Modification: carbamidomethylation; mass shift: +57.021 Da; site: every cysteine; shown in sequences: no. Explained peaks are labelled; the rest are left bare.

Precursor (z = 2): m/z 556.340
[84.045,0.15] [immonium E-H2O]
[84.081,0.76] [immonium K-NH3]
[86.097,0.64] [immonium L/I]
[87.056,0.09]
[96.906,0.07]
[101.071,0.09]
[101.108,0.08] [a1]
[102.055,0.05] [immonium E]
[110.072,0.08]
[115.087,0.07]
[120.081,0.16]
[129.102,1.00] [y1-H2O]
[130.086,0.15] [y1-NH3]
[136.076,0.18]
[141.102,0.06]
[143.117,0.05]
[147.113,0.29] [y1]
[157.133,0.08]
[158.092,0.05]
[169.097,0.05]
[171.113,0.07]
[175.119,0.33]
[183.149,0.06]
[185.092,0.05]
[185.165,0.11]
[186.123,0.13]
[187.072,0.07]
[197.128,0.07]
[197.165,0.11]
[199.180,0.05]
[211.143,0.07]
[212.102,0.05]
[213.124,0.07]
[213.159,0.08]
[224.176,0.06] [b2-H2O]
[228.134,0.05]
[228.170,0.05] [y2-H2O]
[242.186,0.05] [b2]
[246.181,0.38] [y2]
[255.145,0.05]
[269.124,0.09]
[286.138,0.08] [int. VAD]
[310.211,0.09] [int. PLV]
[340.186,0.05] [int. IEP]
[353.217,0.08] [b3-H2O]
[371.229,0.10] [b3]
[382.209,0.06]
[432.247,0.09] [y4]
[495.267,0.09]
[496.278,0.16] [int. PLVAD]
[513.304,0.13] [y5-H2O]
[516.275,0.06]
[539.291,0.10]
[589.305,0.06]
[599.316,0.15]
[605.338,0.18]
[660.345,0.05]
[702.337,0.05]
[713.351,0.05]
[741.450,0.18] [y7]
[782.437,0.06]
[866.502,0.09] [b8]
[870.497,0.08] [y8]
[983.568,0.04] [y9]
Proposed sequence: KIEPLVADVK
Assignment confidence: 99%
Other candidates: none
Modifications: none
Chemical formula: C51H90N12O15
Theoretical neutral mass: 1110.6649 Da
Intensity explained: 59%
Bond coverage: 6 of 9
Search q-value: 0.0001
Residues whose order the peaks leave open: P4-V6, A7-D8

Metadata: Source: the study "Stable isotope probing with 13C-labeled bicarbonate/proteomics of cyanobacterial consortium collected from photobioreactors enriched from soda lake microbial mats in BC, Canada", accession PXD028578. Sample details: organism: cyanobacterial consortium (Candidatus Phormidium alkaliphilum with heterotrophic bacteria); material: cell pellet; treatment: 13C-bicarbonate (2% 13C); setting: stirred photobioreactor, 16:8 h light:dark. The digest was prepared with trypsin. Mass spectrometer Q Exactive, fragmentation HCD.